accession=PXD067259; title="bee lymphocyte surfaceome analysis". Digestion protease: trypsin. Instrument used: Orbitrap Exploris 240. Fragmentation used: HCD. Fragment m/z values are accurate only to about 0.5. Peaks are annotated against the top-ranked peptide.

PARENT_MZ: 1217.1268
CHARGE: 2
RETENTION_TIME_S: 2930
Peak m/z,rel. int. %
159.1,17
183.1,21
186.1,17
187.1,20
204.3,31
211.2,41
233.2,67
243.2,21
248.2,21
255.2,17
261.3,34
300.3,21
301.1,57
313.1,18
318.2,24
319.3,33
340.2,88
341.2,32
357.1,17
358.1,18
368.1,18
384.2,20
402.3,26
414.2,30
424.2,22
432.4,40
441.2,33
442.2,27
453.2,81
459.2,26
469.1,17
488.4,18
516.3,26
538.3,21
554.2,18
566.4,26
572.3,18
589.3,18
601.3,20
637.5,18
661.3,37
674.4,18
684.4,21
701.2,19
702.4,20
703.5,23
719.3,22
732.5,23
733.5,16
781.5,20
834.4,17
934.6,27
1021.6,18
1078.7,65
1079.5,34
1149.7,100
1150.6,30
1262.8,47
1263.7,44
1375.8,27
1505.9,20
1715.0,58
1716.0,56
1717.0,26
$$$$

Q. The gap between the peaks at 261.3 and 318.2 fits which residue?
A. Between the peaks lies a gap of 56.9, matching glycine (G), for which the residue mass is 57.0.

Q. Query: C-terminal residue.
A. Lysine (K)

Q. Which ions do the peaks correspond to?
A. y2 +TK = 248.2, y3 +A = 319.3, y4 +L = 432.4, y6 +ND = 661.3, y7 +A = 732.5, y9 +TT = 934.6, y10 +S = 1021.6, y11 +G = 1078.7, y12 +A = 1149.7, y13 +I = 1262.8, y14 +I = 1375.8, y17 +PLE = 1715.0, b2 +FI = 261.3, b3 +G = 318.2, b7 = 719.3, y12-H2O²⁺ = 566.4, b2-H2O = 243.2, b3-H2O = 300.3, b6-NH3 = 601.3, b7-NH3 = 702.4, a2 = 233.2, y11 isotope = 1079.5, y12 isotope = 1150.6, y13 isotope = 1263.7, y17 isotope = 1716.0

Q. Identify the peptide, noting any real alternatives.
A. FIGENGTPLEIIAGSTTANDLATK, 0.99